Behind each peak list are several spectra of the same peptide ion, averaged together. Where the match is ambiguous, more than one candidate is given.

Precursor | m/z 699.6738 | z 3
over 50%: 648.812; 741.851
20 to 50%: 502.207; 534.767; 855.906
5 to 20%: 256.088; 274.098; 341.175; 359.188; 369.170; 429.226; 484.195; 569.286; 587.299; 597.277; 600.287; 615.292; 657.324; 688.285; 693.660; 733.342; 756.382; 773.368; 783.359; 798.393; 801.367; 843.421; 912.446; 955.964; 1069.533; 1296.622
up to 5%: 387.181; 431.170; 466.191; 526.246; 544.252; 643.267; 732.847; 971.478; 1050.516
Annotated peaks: 657.324 y6; 756.382 y7; 843.421 y8; 971.478 y9; 534.767 y10 2+; 600.287 y11 2+; 1296.622 y12; 648.812 y12 2+; 741.851 y13 2+; 798.393 y14 2+; 855.906 y15 2+; 912.446 y16 2+; 955.964 y17 2+; 274.098 b3; 387.181 b4; 502.207 b5; 615.292 b6; 801.367 b7; 359.188 y3-NH3; 1050.516 y10-H2O; 732.847 y13-H2O 2+; 733.342 y13-NH3 2+; 256.088 b3-H2O; 369.170 b4-H2O; 484.195 b5-H2O; 597.277 b6-H2O; 783.359 b7-H2O; 587.299 a6; 773.368 a7; 693.660 prec-H2O 3+; 429.226 SIDL internal; 431.170 DSID internal
Best hit: ADSIDLWPMPQSVSHGTQK
Reliability: very high, 99%
Theoretical neutral mass: 2095.9997 Da
Intensity explained: 90%
Cleavages seen: 12 of 18

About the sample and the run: Sample organism: Zea mays. For these spectra the fragmentation method was CID.